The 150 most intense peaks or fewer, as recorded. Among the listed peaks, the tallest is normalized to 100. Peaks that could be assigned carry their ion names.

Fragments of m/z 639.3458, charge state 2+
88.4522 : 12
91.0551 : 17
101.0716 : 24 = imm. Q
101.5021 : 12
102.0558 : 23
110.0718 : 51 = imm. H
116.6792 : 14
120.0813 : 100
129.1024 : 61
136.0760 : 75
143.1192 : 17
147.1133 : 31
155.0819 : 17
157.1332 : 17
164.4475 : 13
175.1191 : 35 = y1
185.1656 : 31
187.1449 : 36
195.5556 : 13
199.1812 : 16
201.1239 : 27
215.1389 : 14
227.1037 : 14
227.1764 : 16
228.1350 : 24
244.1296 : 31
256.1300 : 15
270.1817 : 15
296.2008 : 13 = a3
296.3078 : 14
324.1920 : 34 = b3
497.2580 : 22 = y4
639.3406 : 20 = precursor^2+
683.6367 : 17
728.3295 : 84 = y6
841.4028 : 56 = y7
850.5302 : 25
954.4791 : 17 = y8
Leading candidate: [-17.0265]-QVILLC[+57.0215]AANHR
Est. probability: 99%
Runners-up: -
Modifications: cyclisation to pyroglutamate on the N-terminus and carbamidomethylation on C6
Precursor mass error: +4.7 ppm
Explained intensity: 33%
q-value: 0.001
Observed mass: 1276.677 Da
Residues the ladder does not order: Q1-I3, C6-A7, A8-H10

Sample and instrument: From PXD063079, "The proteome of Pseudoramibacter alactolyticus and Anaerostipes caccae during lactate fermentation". Species listed for the study: Anaerostipes caccae and Pseudoramibacter alactolyticus. Recorded for this sample: material: cells; time: mid-exponential phase. The proteins underwent trypsin digestion. Instrument and fragmentation method: Q Exactive, HCD.